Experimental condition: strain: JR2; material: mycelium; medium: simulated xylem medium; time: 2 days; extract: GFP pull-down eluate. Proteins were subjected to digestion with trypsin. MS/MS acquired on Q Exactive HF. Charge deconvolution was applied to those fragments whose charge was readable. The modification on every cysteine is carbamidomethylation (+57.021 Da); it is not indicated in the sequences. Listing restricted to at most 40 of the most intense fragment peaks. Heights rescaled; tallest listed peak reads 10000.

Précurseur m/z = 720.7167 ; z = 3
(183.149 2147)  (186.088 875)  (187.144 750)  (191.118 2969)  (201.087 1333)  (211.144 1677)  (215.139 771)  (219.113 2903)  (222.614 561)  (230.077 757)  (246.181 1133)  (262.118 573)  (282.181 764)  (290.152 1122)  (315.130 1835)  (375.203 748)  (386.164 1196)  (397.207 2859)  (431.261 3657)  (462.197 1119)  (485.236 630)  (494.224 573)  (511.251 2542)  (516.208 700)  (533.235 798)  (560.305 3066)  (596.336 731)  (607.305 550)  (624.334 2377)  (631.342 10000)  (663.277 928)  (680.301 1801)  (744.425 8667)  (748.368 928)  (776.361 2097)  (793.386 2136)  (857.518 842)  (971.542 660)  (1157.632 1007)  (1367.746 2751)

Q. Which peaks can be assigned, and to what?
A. 183.149 = int LP-CO, 186.088 = int GQ, 191.118 = a2, 201.087 = int AE, 211.144 = int LP, 219.113 = b2, 230.077 = int DN, 246.181 = y2, 262.118 = int NF, 282.181 = int PLA, 290.152 = b3, 315.130 = int AEN, 375.203 = int NFL, 386.164 = int AEGQ, 397.207 = int PLAD, 431.261 = y4, 462.197 = int FAEN, 511.251 = int PLADN, 516.208 = b5-NH3, 533.235 = b5, 560.305 = y5, 624.334 = y17+++, 631.342 = y6, 663.277 = b6-NH3, 680.301 = b6, 744.425 = y7, 776.361 = b7-NH3, 793.386 = b7, 857.518 = y8, 971.542 = y9, 1367.746 = y13

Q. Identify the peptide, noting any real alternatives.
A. AFAENFLPLADNLLAEGQVK 99%